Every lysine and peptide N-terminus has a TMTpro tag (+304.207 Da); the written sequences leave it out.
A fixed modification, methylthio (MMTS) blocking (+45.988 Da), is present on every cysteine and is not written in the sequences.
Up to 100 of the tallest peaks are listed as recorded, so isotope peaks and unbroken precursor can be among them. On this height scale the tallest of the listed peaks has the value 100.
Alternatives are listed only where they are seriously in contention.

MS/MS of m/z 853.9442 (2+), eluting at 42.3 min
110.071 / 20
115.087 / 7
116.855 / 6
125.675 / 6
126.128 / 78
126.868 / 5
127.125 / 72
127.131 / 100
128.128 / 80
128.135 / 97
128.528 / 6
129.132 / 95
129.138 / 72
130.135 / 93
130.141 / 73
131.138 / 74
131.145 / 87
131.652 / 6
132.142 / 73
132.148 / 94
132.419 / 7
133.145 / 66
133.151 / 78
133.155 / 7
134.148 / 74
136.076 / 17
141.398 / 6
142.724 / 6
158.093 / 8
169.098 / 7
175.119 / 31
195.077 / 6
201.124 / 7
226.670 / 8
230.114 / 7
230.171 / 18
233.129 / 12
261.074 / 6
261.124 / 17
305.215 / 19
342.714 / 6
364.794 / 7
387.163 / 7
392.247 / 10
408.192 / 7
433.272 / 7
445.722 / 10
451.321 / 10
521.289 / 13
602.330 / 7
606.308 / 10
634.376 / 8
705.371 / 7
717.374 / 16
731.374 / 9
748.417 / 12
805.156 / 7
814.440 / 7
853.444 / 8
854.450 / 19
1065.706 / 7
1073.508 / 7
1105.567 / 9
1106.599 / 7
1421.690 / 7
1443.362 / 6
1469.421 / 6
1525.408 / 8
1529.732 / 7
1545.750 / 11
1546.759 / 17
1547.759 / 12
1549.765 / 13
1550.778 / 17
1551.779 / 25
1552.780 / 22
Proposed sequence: SELNVEEVVNDR
How sure: secure
Modified residues: only the fixed ones | Monoisotopic mass: 1705.8807 Da | Precursor mass error: -4.0 ppm | Protein's organism: Homo sapiens | Precursor neutral mass: 1705.874 Da | Residues whose order the peaks leave open: V5-E6, V8-D11
Annotation:
- reporter, 126.128
- reporter, 127.125
- reporter, 127.131
- reporter, 128.128
- reporter, 128.135
- reporter, 129.132
- reporter, 129.138
- reporter, 130.135
- reporter, 130.141
- reporter, 131.138
- reporter, 131.145
- reporter, 132.142
- reporter, 132.148
- reporter, 133.145
- reporter, 133.151
- reporter, 133.155
- reporter, 134.148
- y1-NH3, 158.093
- y1, 175.119
- tag ion, 305.215
- y3-NH3, 387.163
- b1, 392.247
- b2, 521.289
- y5, 602.330
- b3, 634.376
- y6, 731.374
- b4, 748.417
- y9, 1073.508
- b7, 1105.567

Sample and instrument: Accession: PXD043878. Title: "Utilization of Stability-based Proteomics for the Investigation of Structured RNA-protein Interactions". Sample organism: Homo sapiens. Recorded for this sample: strain: LNCaP; material: nuclear lysate. Proteins were digested with trypsin. Which instrument and fragmentation? Orbitrap Exploris 480 and HCD.